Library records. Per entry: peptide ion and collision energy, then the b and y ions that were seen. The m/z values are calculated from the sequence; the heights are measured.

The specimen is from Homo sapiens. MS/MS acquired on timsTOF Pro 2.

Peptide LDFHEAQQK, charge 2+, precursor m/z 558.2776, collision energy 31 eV
```text
229.12: 35 "b2"
275.17: 23 "y2"
376.19: 27 "b3"
474.27: 31 "y4"
513.25: 7 "b4"
603.31: 100 "y5"
642.29: 37 "b5"
713.33: 26 "b6"
740.37: 8 "y6"
841.38: 41 "b7"
887.44: 35 "y7"
1002.46: 25 "y8"
```

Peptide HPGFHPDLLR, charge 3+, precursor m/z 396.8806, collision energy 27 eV
```text
235.12: 17 "b2"
288.20: 13 "y2"
292.14: 11 "b3"
307.19: 39 "y5(2+)"
375.72: 24 "y6(2+)"
401.29: 40 "y3"
439.21: 15 "b4"
516.31: 21 "y4"
526.29: 23 "y9(2+)"
576.27: 5 "b5"
613.37: 100 "y5"
750.43: 7 "y6"
897.49: 14 "y7"
954.52: 4 "y8"
```

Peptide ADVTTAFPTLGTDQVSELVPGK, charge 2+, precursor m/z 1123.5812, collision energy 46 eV
```text
286.14: 20 "b3"
301.19: 100 "y3"
387.19: 36 "b4"
400.26: 59 "y4"
513.34: 35 "y5"
559.27: 64 "b6"
642.38: 37 "y6"
706.34: 67 "b7"
729.41: 28 "y7"
803.39: 24 "b8"
956.54: 42 "y9"
1017.53: 29 "b10"
1074.55: 42 "b11"
1229.64: 10 "y12"
1443.77: 41 "y14"
```

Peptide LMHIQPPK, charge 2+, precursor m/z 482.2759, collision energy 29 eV
```text
244.17: 22 "y2"
245.13: 20 "b2"
341.22: 46 "y3"
382.19: 100 "b3"
469.28: 12 "y4"
495.27: 5 "b4"
582.36: 31 "y5"
623.33: 24 "b5"
719.42: 25 "y6"
720.39: 11 "b6"
850.46: 10 "y7"
```

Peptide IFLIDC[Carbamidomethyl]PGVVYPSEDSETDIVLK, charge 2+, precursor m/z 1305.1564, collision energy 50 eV
```text
359.27: 100 "y3"
487.33: 11 "b4"
602.35: 11 "b5"
762.39: 58 "b6"
1015.53: 12 "b9"
1114.60: 19 "b10"
1277.66: 10 "b11"
1332.65: 10 "y12"
1495.72: 25 "y13"
```

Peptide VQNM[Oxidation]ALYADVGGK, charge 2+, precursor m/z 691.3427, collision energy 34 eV
```text
228.13: 64 "b2"
261.16: 41 "y3"
342.18: 67 "b3"
360.22: 100 "y4"
475.25: 46 "y5"
489.21: 26 "b4"
546.29: 63 "y6"
560.25: 23 "b5"
673.33: 23 "b6"
709.35: 47 "y7"
822.44: 70 "y8"
893.47: 54 "y9"
1022.46: 11 "b9"
1040.51: 38 "y10"
1154.55: 45 "y11"
```

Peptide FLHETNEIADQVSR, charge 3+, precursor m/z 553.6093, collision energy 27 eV
```text
361.22: 17 "y3"
398.22: 24 "b3"
436.20: 40 "b7(2+)"
489.28: 45 "y4"
527.26: 20 "b4"
604.30: 40 "y5"
675.34: 100 "y6"
742.35: 12 "b6"
871.39: 28 "b7"
```

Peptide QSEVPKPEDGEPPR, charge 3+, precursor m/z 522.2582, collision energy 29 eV
```text
272.17: 21 "y2"
345.14: 27 "b3"
369.22: 54 "y3"
444.21: 24 "b4"
448.71: 100 "y8(2+)"
498.27: 22 "y4"
512.76: 37 "y9(2+)"
555.29: 30 "y5"
561.28: 67 "y10(2+)"
610.82: 16 "y11(2+)"
670.32: 27 "y6"
675.34: 6 "y12(2+)"
718.85: 51 "y13(2+)"
799.36: 35 "y7"
895.45: 7 "b8"
896.41: 56 "y8"
1024.51: 24 "y9"
1121.56: 6 "y10"
```

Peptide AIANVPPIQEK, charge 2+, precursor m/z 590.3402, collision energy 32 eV
```text
256.17: 15 "b3"
276.16: 18 "y2"
370.21: 36 "b4"
404.21: 25 "y3"
469.28: 13 "b5"
517.30: 20 "y4"
566.33: 11 "b6"
614.35: 10 "y5"
711.40: 100 "y6"
810.47: 28 "y7"
924.51: 10 "y8"
995.55: 11 "y9"
```

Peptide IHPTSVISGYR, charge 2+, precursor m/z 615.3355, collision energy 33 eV
```text
251.15: 21 "b2"
338.18: 2 "y2"
348.20: 3 "b3"
395.20: 3 "y3"
449.25: 1 "b4"
482.24: 2 "y4"
536.28: 2 "b5"
595.32: 4 "y5"
635.35: 2 "b6"
694.39: 5 "y6"
748.44: 1 "b7"
781.42: 8 "y7"
835.47: 1 "b8"
882.47: 13 "y8"
892.49: 1 "b9"
979.52: 100 "y9"
1055.55: 1 "b10"
1116.58: 1 "y10"
```

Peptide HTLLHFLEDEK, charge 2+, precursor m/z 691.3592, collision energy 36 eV
```text
239.11: 28 "b2"
276.16: 74 "y2"
352.20: 11 "b3"
391.18: 40 "y3"
465.28: 58 "b4"
520.22: 42 "y4"
602.34: 68 "b5"
633.31: 43 "y5"
749.41: 28 "b6"
780.38: 57 "y6"
862.49: 41 "b7"
917.44: 100 "y7"
991.54: 13 "b8"
1030.52: 49 "y8"
1106.56: 11 "b9"
1143.60: 11 "y9"
1235.61: 44 "b10"
1244.65: 12 "y10"
```

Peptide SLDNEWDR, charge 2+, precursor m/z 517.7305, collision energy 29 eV
```text
290.15: 27 "y2"
316.15: 45 "b3"
476.23: 29 "y3"
605.27: 42 "y4"
719.31: 31 "y5"
834.34: 100 "y6"
```

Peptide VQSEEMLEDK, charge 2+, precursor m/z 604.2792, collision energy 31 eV
```text
228.13: 29 "b2"
262.14: 23 "y2"
315.17: 21 "b3"
391.18: 32 "y3"
504.27: 37 "y4"
573.25: 8 "b5"
635.31: 33 "y5"
764.35: 13 "y6"
893.39: 40 "y7"
980.42: 100 "y8"
1108.48: 26 "y9"
```

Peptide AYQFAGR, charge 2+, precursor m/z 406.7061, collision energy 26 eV
```text
235.11: 23 "b2"
303.18: 24 "y3"
363.17: 15 "b3"
450.25: 97 "y4"
510.23: 13 "b4"
578.30: 100 "y5"
741.37: 44 "y6"
```